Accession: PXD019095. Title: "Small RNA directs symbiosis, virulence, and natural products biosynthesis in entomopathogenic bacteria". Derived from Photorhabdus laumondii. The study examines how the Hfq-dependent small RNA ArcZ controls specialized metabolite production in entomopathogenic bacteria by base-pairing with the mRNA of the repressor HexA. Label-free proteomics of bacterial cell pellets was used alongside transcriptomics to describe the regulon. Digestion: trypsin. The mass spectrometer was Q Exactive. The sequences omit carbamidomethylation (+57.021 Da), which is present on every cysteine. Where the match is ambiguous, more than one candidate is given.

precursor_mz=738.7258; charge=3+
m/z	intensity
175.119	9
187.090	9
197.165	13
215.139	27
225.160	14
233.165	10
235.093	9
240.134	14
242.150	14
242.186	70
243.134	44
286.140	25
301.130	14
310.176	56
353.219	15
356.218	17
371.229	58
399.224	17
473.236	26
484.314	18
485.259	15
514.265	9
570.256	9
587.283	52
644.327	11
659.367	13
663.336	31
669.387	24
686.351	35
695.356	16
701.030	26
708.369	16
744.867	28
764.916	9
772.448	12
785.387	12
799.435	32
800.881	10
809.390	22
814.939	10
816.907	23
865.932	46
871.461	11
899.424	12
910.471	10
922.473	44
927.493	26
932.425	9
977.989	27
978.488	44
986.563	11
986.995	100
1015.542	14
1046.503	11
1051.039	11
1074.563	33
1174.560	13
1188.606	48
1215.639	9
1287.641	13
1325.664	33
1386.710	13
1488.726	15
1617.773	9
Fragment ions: 310.176 y2, 473.236 y3, 587.283 y4, 686.351 y5, 799.435 y6, 927.493 y7, 1074.563 y8, 1188.606 y9, 1325.664 y10, 663.336 y10^2, 1488.726 y11, 744.867 y11^2, 1617.773 y12, 809.390 y12^2, 865.932 y13^2, 922.473 y14^2, 986.995 y15^2, 1051.039 y16^2, 701.030 y16^3, 242.186 b2, 371.229 b3, 484.314 b4, 708.369 b11^2, 764.916 b12^2, 871.461 b14^2, 570.256 y4-NH3, 910.471 y7-NH3, 800.881 y12-NH3^2, 977.989 y15-H2O^2, 978.488 y15-NH3^2, 225.160 b2-NH3, 353.219 b3-H2O, 215.139 int(EI-CO), 242.150 int(QL), 243.134 int(EI), 301.130 int(YH), 356.218 int(EII), 485.259 int(EIIE)
Plausible peptides:
1) LKEIIEYHNFQLVNYYK (99%)
Monoisotopic mass: 2213.1521 Da
Precursor error: +1.6 ppm
Backbone bonds with an ion: 15 of 16
Species: Photorhabdus laumondii